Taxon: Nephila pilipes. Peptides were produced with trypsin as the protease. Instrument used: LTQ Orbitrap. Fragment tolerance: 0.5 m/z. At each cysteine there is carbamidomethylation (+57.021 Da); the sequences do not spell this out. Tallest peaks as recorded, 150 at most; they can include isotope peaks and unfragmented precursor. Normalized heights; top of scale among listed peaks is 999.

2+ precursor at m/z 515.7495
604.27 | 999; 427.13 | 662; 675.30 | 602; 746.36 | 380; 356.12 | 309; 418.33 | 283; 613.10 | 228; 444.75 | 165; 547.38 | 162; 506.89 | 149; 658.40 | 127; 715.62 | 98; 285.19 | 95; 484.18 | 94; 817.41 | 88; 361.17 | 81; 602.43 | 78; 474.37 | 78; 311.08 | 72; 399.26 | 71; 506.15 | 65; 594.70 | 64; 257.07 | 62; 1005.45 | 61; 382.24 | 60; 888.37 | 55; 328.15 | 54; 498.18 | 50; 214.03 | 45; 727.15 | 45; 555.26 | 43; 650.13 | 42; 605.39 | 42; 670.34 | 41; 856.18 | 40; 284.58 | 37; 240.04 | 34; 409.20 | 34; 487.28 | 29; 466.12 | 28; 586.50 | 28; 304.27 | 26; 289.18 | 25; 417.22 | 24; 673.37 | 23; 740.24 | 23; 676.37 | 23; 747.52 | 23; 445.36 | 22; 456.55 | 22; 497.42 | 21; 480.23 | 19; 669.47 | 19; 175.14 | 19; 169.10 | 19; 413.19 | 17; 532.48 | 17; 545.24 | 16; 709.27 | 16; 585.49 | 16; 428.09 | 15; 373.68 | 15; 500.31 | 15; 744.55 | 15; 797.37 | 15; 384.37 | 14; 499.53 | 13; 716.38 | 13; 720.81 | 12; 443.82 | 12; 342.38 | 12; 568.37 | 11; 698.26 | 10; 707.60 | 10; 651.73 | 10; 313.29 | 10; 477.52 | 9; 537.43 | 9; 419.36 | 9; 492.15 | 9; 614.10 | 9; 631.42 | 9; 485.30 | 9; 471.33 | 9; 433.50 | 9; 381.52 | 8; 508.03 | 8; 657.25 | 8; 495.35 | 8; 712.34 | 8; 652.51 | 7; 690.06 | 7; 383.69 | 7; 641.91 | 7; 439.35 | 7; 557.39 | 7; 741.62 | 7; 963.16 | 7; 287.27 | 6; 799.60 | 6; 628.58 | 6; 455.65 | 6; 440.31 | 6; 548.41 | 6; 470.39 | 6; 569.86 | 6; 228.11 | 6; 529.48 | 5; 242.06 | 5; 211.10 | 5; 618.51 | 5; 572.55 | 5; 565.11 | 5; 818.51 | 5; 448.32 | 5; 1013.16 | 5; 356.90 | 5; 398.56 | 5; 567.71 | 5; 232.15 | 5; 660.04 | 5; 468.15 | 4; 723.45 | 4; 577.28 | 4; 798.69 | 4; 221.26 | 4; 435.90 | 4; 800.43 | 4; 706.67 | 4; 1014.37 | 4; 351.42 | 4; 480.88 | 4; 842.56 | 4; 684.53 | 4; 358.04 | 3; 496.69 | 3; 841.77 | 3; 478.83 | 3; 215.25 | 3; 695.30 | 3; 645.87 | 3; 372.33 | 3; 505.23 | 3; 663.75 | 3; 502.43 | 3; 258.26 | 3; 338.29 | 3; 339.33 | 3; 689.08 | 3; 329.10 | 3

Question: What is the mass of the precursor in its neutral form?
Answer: Applying (m/z − 1.00728) × 2 yields 1029.484 Da.

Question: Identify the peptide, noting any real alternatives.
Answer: NIQQENER
Probability: 95%
Not ruled out: none found

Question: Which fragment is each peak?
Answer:
304.27	y2
328.15	a3
356.12	b3
418.33	y3
419.36	y3+i
466.12	b4-H2O
484.18	b4
485.30	b4+i
506.89	parent-H2O(2+)
547.38	y4
548.41	y4+i
613.10	b5
614.10	b5+i
658.40	y5-NH3
675.30	y5
676.37	y5+i
727.15	b6
856.18	b7

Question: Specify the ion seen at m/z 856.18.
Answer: Assignment for m/z 856.18: b7, i.e. the first 7 residues (NIQQENE), charge 1+.